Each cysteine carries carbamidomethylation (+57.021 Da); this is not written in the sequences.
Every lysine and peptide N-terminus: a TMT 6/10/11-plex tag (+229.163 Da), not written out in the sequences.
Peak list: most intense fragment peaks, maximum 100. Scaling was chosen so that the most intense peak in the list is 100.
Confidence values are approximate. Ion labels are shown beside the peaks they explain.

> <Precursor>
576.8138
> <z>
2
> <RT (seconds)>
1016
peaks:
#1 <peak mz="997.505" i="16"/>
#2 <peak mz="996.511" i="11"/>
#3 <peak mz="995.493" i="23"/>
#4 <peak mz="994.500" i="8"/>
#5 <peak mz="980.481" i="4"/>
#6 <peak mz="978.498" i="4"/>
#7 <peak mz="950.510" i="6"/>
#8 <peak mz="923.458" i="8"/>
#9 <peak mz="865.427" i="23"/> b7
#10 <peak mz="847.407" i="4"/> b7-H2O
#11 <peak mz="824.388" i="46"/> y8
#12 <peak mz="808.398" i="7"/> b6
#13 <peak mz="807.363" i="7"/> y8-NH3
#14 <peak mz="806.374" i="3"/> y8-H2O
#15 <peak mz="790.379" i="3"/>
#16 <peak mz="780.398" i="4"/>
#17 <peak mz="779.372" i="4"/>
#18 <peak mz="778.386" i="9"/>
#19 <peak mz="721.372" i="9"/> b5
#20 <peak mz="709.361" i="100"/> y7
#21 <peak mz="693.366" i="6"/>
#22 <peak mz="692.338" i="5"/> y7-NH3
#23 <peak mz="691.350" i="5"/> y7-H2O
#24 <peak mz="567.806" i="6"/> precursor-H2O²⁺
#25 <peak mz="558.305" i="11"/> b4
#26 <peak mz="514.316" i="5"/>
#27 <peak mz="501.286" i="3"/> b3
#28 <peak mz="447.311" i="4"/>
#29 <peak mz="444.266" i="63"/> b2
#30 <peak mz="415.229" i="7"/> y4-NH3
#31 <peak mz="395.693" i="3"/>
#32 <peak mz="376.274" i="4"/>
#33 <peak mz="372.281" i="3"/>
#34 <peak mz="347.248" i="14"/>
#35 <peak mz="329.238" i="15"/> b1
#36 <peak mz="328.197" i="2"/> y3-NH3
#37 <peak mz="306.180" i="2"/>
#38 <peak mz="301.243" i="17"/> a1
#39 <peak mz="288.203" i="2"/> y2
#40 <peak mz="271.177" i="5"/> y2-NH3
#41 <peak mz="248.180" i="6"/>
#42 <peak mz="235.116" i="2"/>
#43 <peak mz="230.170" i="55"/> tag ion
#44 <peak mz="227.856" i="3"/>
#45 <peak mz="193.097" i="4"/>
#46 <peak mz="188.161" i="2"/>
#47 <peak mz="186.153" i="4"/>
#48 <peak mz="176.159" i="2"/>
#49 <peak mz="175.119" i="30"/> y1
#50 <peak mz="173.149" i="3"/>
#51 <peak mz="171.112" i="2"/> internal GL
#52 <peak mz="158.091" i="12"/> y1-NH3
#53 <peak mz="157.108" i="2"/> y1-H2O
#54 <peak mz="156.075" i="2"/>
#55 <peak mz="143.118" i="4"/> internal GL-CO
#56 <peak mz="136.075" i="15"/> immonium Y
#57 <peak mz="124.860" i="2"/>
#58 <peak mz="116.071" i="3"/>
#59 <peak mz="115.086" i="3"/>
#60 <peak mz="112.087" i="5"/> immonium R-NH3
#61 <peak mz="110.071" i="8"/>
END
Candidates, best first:
#1 VN(+0.98)GGYSGLR - 99%
Mods: deamidation on N2; Formula: C47[13C]4H82N13[15N]O16; Intensity explained: 72%; Neutral mass: 1151.613 Da; Order not shown by the fragments: none

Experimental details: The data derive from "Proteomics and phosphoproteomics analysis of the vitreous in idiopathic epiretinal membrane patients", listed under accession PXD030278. Material from Homo sapiens was analysed. The digest was prepared with trypsin. Instrument: Orbitrap Exploris 480 (fragmentation by HCD).